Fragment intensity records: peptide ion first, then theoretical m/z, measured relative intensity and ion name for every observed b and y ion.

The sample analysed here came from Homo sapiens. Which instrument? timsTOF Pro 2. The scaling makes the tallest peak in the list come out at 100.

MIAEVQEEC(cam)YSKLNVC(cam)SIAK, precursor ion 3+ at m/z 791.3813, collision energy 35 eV
786.381 [45] = y13(2+)
791.368 [100] = b13(2+)
791.408 [25] = y7
897.924 [47] = b15(2+)
1021.455 [35] = b17(2+)
1064.506 [44] = y18(2+)
1113.516 [35] = b19(2+)

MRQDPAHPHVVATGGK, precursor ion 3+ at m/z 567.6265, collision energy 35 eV
362.203 [48] = y4
384.722 [100] = y8(2+)
418.695 [85] = b7(2+)
531.234 [86] = b4
535.751 [59] = b9(2+)
585.285 [71] = b10(2+)
634.819 [92] = b11(2+)
699.324 [46] = b6
768.436 [36] = y8
836.383 [87] = b7

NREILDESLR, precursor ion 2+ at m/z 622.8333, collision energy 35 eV
271.151 [26] = b2
288.203 [33] = y2
375.235 [32] = y3
400.194 [40] = b3
504.278 [29] = y4
619.305 [21] = y5
626.362 [34] = b5
732.389 [18] = y6
741.389 [100] = b6
845.473 [22] = y7
870.432 [25] = b7
957.464 [12] = b8
974.515 [23] = y8
1070.548 [30] = b9

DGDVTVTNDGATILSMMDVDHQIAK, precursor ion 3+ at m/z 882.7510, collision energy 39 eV
218.150 [7] = y2
288.083 [100] = b3
298.679 [9] = y5(2+)
331.234 [18] = y3
387.151 [37] = b4
405.727 [3] = y7(2+)
459.293 [6] = y4
463.241 [5] = y8(2+)
488.199 [64] = b5
528.761 [7] = y9(2+)
587.267 [13] = b6
594.281 [5] = y10(2+)
596.352 [7] = y5
637.797 [8] = y11(2+)
688.315 [10] = b7
694.339 [3] = y12(2+)
711.378 [13] = y6
750.881 [8] = y13(2+)
801.405 [8] = y14(2+)
802.358 [2] = b8
810.447 [10] = y7
836.923 [9] = y15(2+)
865.434 [17] = y16(2+)
917.385 [2] = b9
922.948 [9] = y17(2+)
925.474 [16] = y8
974.406 [5] = b10
979.969 [22] = y18(2+)
1030.493 [80] = y19(2+)
1056.514 [18] = y9
1080.027 [45] = y20(2+)
1094.480 [7] = b21(2+)
1130.551 [54] = y21(2+)
1146.491 [6] = b12
1180.085 [8] = y22(2+)
1187.555 [10] = y10
1215.052 [12] = b23(2+)
1237.599 [6] = y23(2+)
1250.570 [4] = b24(2+)
1274.587 [16] = y11
1372.659 [4] = b14
1387.671 [6] = y12
1500.755 [7] = y13
1601.803 [7] = y14
1672.840 [4] = y15

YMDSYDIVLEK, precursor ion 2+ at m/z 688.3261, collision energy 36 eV
276.155 [52] = y2
295.111 [94] = b2
389.239 [80] = y3
410.138 [68] = b3
488.308 [58] = y4
497.170 [68] = b4
601.392 [53] = y5
716.419 [100] = y6
879.482 [26] = y7
966.514 [40] = y8
1081.541 [45] = y9
1212.582 [24] = y10

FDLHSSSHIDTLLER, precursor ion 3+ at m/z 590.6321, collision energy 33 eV
263.103 [71] = b2
304.162 [71] = y2
456.204 [49] = b8(2+)
498.777 [9] = y8(2+)
513.246 [9] = b4
530.330 [87] = y4
542.293 [97] = y9(2+)
570.259 [39] = b10(2+)
600.278 [52] = b5
629.325 [84] = y11(2+)
631.377 [100] = y5
687.310 [24] = b6
697.855 [57] = y12(2+)
746.404 [81] = y6
754.397 [62] = y13(2+)
774.342 [23] = b7
859.488 [61] = y7
911.401 [12] = b8
996.547 [11] = y8
1083.579 [10] = y9
1170.611 [22] = y10
1257.643 [48] = y11